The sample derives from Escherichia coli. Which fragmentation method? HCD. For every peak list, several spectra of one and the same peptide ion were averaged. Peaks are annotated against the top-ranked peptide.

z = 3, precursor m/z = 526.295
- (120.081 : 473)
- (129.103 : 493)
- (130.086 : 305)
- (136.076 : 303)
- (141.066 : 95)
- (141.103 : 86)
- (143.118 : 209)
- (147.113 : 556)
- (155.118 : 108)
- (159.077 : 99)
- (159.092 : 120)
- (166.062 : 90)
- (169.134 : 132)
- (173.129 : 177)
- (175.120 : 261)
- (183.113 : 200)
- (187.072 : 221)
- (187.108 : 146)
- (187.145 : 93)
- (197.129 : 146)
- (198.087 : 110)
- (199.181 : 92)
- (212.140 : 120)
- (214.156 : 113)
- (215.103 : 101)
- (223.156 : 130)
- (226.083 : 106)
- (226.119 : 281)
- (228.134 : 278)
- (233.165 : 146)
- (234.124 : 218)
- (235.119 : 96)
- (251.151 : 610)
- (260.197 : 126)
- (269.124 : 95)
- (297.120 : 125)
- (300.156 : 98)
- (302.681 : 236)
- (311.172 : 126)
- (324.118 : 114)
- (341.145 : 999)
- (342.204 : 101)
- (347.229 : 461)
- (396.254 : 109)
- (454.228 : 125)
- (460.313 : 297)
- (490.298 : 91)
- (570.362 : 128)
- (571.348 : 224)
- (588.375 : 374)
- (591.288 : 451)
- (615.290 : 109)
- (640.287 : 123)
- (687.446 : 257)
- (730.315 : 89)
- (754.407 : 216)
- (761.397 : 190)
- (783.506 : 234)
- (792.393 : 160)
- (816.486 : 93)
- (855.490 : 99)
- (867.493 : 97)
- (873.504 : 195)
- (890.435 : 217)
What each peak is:
mz,ion
341.15,PQD internal
251.15,b2
147.11,y1
129.10,y1-H2O
347.23,y3
591.29,b5
588.38,y5
130.09,y1-NH3
460.31,y4
687.45,y6
571.35,y5-NH3
890.44,b8
873.50,y8
761.40,b7
223.16,a2
570.36,y5-H2O
260.20,y2
454.23,PQDL internal
640.29,PQDLGE internal
855.49,y8-H2O
300.16,LGE internal
816.49,y7
Rank 1: LHPQDLGEVQISLK
ID confidence: confident, 99%
Also possible: none found
Mods: none
Elemental formula: C70H117N19O22
Monoisotopic mass: 1575.8621 Da
Explained intensity: 50%
Cleavages seen: 10 of 13
Source protein: Flagellar hook-length control protein (fliK, P52614)
Organism: Escherichia coli
Residues the ladder does not order: L1-H2, P3-D5